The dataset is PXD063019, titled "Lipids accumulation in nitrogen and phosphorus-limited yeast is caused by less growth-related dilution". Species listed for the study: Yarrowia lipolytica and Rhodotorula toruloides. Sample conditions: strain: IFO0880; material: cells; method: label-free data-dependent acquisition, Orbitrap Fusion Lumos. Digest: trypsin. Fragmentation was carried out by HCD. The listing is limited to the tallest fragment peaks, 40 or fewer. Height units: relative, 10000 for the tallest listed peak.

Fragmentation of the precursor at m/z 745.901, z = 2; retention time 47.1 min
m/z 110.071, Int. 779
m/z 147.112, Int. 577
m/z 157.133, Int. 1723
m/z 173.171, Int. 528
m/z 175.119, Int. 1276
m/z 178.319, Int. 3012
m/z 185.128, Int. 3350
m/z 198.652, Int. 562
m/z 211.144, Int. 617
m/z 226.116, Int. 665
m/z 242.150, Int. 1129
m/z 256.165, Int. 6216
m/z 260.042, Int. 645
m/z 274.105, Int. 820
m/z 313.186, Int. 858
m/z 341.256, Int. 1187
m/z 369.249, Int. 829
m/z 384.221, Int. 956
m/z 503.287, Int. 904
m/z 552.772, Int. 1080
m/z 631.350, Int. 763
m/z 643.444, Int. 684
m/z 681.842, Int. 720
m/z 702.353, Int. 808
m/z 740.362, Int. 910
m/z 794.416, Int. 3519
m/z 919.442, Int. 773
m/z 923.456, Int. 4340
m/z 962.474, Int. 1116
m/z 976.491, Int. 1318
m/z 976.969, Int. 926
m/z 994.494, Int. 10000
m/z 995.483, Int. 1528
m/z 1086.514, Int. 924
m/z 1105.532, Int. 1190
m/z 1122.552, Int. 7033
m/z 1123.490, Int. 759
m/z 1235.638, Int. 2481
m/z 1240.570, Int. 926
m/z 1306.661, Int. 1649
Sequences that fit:
1. IAALQAEYQQTVR [very high]
PTMs: none; Elemental formula: C65H107N19O21; Calculated mass: 1489.7889 Da; Stretches of unproven order: I1-A2, Q10-V12
Peak identities: 994.49 = y8, 1122.55 = y9, 256.17 = b3, 923.46 = y7, 794.42 = y6, 185.13 = b2, 1235.64 = y10, 157.13 = a2, 1306.66 = y11, 976.49 = y8-H2O, 175.12 = y1, 1105.53 = y9-NH3, 341.26 = a4, 242.15 = internal LQ, 552.77 = y9-H2O²⁺, 384.22 = internal AALQ, 503.29 = y4, 313.19 = internal ALQ, 369.25 = b4, 631.35 = y5